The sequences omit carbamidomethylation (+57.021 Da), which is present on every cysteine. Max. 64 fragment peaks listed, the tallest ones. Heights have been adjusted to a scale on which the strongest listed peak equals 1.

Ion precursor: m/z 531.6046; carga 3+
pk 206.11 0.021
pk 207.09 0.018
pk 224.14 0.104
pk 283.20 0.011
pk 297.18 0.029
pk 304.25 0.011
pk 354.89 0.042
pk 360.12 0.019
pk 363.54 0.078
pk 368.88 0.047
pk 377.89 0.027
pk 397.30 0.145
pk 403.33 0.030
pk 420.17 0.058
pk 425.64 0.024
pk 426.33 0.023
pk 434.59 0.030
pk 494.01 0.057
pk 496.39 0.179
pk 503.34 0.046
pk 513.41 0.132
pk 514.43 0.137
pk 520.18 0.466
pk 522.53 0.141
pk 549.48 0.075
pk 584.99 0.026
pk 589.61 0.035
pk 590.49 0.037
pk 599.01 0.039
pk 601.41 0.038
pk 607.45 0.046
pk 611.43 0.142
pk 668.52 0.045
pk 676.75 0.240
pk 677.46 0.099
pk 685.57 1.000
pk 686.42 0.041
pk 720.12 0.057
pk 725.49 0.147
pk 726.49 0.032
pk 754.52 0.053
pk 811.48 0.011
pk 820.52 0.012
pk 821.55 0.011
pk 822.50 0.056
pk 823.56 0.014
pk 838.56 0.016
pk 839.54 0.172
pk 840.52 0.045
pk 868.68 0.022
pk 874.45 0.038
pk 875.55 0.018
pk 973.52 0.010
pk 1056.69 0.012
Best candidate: SK[+8.0142]PAQSFNNDVNQK[+8.0142] - 99%
Mods: a heavy SILAC label on K2 and a heavy SILAC label on K14
Elemental formula: C54[13C]12H105N17[15N]4O24
Monoisotopic mass: 1591.7925 Da
Explained intensity: 62%
Bonds covered: 9 of 13
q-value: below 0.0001
Measured neutral mass: 1591.792 Da
Matched peaks: 224.14 is b2, 368.88 is b7-H2O²⁺, 377.89 is b7²⁺, 397.30 is y3, 494.01 is y8²⁺, 496.39 is y4, 503.34 is b5-NH3, 549.48 is b10²⁺, 599.01 is b11²⁺, 601.41 is y10²⁺, 607.45 is b6, 611.43 is y5, 676.75 is y12-H2O²⁺ or y12-NH3²⁺, 685.57 is y12²⁺, 720.12 is b13²⁺, 725.49 is y6, 726.49 is y6 M+1, 754.52 is b7, 822.50 is y7-NH3, 823.56 is y7-NH3 M+1, 839.54 is y7, 840.52 is y7 M+1, 868.68 is b8

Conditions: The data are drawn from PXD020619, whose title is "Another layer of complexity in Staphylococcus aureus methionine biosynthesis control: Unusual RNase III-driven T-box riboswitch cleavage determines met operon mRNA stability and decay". Sampled organism(s): Staphylococcus aureus subsp. aureus str. Newman. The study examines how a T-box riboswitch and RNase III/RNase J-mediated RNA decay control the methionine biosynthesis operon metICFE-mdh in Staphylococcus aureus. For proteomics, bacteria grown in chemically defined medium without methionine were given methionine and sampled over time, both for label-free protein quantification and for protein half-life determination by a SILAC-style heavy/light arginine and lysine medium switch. Sample conditions: strain: Newman; material: cells; medium: chemically defined medium without methionine; treatment: methionine addition after methionine deprivation; dose: 10 mM methionine. Cleavage enzyme: trypsin. Expect fragment mass errors of up to 0.5 m/z.